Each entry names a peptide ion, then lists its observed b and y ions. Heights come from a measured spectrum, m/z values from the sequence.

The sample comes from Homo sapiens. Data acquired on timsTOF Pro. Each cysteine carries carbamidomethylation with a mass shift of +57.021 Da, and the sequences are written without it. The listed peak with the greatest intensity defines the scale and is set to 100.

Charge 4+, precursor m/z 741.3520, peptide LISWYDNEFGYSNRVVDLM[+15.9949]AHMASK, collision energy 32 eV
227.175	90	b2+
305.182	69	y3+
314.207	40	b3+
396.181	74	y7++
452.723	68	y8++
500.287	67	b4+
744.377	57	y13++
787.893	100	y14++
791.354	30	y7+
869.424	17	y15++
897.935	72	y16++
904.438	11	y8+
971.469	72	y17++
972.468	51	b16++
1019.465	34	y9+
1029.981	43	b17++
1035.990	44	y18++
1093.012	19	y19++
1150.525	38	y20++
1232.057	21	y21++

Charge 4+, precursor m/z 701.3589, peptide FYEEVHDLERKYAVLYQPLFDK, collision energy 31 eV
262.140	43	y2+
310.176	53	y5++
311.139	70	b2+
409.208	55	y3+
440.182	30	b3+
512.279	47	y8++
522.292	100	y4+
569.224	42	b4+
619.345	83	y5+
668.293	34	b5+
747.404	35	y6+
805.386	29	b12++
840.904	77	b13++
890.439	51	b14++
910.467	29	y7+
946.981	39	b15++
999.538	25	y16++
1023.551	15	y8+
1028.512	53	b16++
1033.463	24	b8+
1092.542	19	b17++
1122.619	24	y9+

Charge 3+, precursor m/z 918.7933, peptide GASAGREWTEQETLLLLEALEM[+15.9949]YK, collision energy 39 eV
457.212	34	y3+
586.254	36	y4+
587.268	50	b11++
629.300	26	b7+
651.789	40	b12++
699.338	43	y5+
702.313	30	b13++
758.855	36	b14++
770.375	37	y6+
815.379	64	b8+
815.397	8	b15++
871.939	100	b16++
899.418	75	y7+
916.427	9	b9+
919.976	40	y15++
928.481	33	b17++
1012.502	15	y8+
1028.521	20	b19++
1045.470	36	b10+
1125.586	28	y9+
1173.528	4	b11+
1238.670	19	y10+
1313.657	19	y22++

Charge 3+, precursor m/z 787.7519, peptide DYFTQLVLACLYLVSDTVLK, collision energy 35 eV
527.214	64	b4+
575.340	82	y5+
662.372	100	y6+
761.440	67	y7+
768.356	52	b6+
797.450	51	y14++
1037.588	85	y9+